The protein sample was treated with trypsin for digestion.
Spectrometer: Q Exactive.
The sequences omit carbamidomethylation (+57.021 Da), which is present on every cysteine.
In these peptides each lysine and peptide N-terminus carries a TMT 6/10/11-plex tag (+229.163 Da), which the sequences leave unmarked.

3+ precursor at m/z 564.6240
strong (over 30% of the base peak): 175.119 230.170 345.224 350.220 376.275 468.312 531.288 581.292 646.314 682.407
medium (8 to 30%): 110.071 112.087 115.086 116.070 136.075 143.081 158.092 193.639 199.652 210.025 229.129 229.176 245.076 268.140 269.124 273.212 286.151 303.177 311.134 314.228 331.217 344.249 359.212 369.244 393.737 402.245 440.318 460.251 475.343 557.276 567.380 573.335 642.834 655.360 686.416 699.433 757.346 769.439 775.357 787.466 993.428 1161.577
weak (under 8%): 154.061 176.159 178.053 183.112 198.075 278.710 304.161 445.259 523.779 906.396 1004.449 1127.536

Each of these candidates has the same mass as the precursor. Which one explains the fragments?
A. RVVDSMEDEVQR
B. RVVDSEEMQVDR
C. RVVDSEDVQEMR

Final answer: A, RVVDSMEDEVQR. The matched b and y ions number 15 for A, 7 for B and 7 for C.

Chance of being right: 99%
Annotation: 175.12 y1, 303.18 y2, 402.25 y3, 531.29 y4, 646.31 y5, 775.36 y6, 906.40 y7, 993.43 y8, 193.64 b1²⁺, 699.43 b4, 350.22 b4²⁺, 393.74 b5²⁺, 523.78 b7²⁺, 1161.58 b8, 581.29 b8²⁺, 158.09 y1-NH3, 286.15 y2-NH3, 757.35 y6-H2O, 468.31 b2-NH3, 567.38 b3-NH3, 682.41 b4-NH3, 769.44 b5-NH3, 245.08 int ED, 112.09 immonium R-NH3, 230.17 whole tag